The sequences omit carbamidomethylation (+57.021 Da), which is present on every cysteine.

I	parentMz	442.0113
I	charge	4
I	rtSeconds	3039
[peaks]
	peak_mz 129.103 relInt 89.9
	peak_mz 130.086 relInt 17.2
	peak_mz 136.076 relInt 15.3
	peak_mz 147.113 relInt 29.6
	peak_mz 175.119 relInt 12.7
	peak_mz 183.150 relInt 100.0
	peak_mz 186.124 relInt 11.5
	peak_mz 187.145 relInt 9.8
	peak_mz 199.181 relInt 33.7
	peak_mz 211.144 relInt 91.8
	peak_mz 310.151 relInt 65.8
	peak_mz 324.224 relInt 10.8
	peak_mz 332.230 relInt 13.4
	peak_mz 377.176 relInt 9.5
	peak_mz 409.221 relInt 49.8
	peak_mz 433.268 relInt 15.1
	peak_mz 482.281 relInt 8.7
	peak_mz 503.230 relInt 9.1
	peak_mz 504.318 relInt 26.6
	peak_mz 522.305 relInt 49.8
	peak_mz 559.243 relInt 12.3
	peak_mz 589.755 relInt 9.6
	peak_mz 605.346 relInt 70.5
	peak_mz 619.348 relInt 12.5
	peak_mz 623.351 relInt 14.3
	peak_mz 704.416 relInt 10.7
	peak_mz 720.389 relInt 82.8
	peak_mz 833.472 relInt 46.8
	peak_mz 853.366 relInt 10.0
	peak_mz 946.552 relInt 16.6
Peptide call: TAHVITVPLITDATGKK
Reliability: almost certain, 99%
Mods: none; Elemental formula: C79H137N21O24; Intensity explained: 84%; Protein: Tyrosine--tRNA ligase (tyrS, Q8DS44); Organism: Streptococcus mutans; Observed mass: 1764.016 Da
Fragment matches:
y1: 147.113
y3: 332.230
y5: 504.318
y6: 619.348
y7: 720.389
y8: 833.472
y9: 946.552
b3: 310.151
b4: 409.221
b5: 522.305
b6: 623.351
y1-H2O: 129.103
y1-NH3: 130.086
b6-H2O: 605.346
b7-H2O: 704.416
int. PL-CO: 183.150
int. GK: 186.124
int. PL: 211.144

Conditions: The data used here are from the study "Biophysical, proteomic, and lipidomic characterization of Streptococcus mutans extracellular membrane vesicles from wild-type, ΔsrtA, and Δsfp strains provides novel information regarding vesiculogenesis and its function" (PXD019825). Sample organism: Streptococcus mutans serotype C. Sample details: material: cytoplasmic membrane; medium: Terleckyj defined medium; genotype: srtA deletion. Digestion of the proteins employed trypsin. Source instrument: Q Exactive HF.